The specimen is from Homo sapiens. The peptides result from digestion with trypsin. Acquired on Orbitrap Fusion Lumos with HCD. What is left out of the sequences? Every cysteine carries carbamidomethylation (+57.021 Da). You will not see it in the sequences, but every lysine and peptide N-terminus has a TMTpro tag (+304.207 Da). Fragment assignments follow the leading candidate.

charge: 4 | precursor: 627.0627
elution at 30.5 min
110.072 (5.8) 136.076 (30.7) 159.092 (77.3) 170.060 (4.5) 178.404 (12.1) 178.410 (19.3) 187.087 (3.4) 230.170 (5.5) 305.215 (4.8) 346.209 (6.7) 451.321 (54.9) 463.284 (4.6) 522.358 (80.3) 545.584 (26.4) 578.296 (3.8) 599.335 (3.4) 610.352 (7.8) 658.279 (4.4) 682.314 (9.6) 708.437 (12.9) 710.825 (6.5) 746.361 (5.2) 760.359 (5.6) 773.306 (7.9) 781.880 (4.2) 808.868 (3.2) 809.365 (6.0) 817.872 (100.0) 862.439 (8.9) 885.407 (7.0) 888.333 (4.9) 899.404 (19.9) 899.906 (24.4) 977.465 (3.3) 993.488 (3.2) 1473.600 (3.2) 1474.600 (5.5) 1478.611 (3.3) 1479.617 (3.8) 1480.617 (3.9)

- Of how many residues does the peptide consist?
  16 residues.

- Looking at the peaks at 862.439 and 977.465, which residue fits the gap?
  Gap 115.026: aspartate (D), residue mass 115.027.

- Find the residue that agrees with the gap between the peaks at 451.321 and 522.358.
  Between the peaks lies a gap of 71.037, matching alanine (A), for which the residue mass is 71.037.

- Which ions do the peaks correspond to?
  451.321 is y(1), 522.358 is y(2), 708.437 is y(3), 463.284 is b(2), 610.352 is b(3), 862.439 is b(5), 977.465 is b(6), 682.314 is b(9)(2+), 710.825 is b(10)(2+), 760.359 is b(11)(2+), 817.872 is b(12)(2+), 545.584 is b(12)(3+), 899.404 is b(13)(2+), 346.209 is y(3)-17(2+), 808.868 is b(12)-18(2+), 809.365 is b(12)-17(2+), 110.072 is imm H, 136.076 is imm Y, 159.092 is imm W, 305.215 is tag ion, 899.906 is b(13)(2+) M+1

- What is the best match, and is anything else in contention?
  GTFHDDRDDGVDYWAK
Confidence in the match: 99%
Alternatives: -

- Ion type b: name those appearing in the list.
  b2, b3, b5, b6, b9, b10, b11, b12 and b13.

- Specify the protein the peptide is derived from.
  Isoform 3 of Bcl-2-associated transcription factor 1 (BCLAF1, Q9NYF8-3), residues 795 to 810.